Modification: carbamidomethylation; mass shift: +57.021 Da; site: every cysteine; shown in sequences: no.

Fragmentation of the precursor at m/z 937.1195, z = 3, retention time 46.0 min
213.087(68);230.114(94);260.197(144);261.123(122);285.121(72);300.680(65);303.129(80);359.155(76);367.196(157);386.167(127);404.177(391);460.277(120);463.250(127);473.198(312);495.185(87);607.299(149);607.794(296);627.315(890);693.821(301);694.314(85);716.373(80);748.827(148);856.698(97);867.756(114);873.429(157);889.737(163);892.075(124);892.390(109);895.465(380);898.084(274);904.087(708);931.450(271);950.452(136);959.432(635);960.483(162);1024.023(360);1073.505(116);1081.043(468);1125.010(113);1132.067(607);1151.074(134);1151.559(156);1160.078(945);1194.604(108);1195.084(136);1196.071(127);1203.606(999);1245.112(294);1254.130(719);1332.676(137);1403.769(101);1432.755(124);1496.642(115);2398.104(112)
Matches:
- SSQTSGTNEQSSAIVSARDSEQVAELK (probable)
Mass error: -0.2 ppm
Matched intensity: 49%
Neutral mass: 2808.337 Da
Assignments: 230.114 [QT internal], 260.197 [y2], 285.121 [b3-H2O], 303.129 [b3], 386.167 [b4-H2O], 404.177 [b4], 460.277 [y4], 473.198 [b5-H2O], 716.373 [y13^2], 895.465 [y17^2], 931.450 [precursor-NH3^3], 1024.023 [y19^2], 1081.043 [y20^2], 1151.074 [y22-H2O^2], 1151.559 [y22-NH3^2], 1160.078 [y22^2], 1194.604 [y23-H2O^2], 1195.084 [y23-NH3^2], 1203.606 [y23^2], 1245.112 [y24-H2O^2], 1254.130 [y24^2], 1332.676 [y12]

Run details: The analysed material came from Homo sapiens. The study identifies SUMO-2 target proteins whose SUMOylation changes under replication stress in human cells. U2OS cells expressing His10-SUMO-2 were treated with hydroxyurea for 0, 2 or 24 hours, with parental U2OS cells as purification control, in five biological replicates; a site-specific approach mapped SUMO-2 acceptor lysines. Conditions of this sample: strain: U2OS; treatment: untreated; time: 0 h; extract: His10-SUMO-2 conjugate purification (denaturing). enzyme=trypsin. Fragmentation method: HCD.